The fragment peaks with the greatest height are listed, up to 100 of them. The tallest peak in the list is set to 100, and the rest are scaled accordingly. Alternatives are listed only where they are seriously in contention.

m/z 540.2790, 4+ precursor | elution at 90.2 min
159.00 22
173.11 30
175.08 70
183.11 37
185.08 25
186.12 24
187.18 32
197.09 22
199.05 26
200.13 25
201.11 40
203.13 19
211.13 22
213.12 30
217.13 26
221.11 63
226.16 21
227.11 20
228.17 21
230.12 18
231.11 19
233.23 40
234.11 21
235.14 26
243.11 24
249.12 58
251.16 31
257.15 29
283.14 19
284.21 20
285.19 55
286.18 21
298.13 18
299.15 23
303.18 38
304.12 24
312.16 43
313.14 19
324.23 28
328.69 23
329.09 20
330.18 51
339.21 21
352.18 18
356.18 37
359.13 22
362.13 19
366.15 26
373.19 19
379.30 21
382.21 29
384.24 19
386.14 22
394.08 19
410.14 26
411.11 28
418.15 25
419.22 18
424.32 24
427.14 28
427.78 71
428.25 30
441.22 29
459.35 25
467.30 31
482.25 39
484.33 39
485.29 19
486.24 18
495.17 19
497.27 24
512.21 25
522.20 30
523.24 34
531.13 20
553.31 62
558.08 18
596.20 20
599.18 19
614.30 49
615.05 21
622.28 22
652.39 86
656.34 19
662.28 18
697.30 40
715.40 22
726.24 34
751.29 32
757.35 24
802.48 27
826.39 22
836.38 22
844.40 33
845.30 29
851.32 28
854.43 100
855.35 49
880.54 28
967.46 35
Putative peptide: HFTVETEVTFLPTHTDRK
Estimated probability: 99%
Elemental formula: C97H148N26O30
Error: +0.7 ppm
Source protein: Bifunctional uridylyltransferase/uridylyl-removing enzyme (glnD, Q8X8Y6)
Species: Escherichia coli
Fragment annotation:
303.18 → y2+
418.15 → y3+
656.34 → y5+
757.35 → y6+
854.43 → y7+
967.46 → y8+
558.08 → y9++
482.25 → y12+++
386.14 → b3+
243.11 → b4++
614.30 → b5+
715.40 → b6+
844.40 → b7+
523.24 → b9++
697.30 → b6-H2O+
826.39 → b7-H2O+
257.15 → a2+
285.19 → b2+ or y2-H2O+
596.20 → b10++ or b5-H2O+
855.35 → y7+ isotope

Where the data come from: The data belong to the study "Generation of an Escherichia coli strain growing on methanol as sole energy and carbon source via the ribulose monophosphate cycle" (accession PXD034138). In terms of species, the sample is from Escherichia coli. Sample conditions: material: cells. Peptides were produced with trypsin as the protease. Spectra were acquired on Orbitrap Fusion Lumos. Fragments were measured at unit resolution, so match them within 0.5 m/z.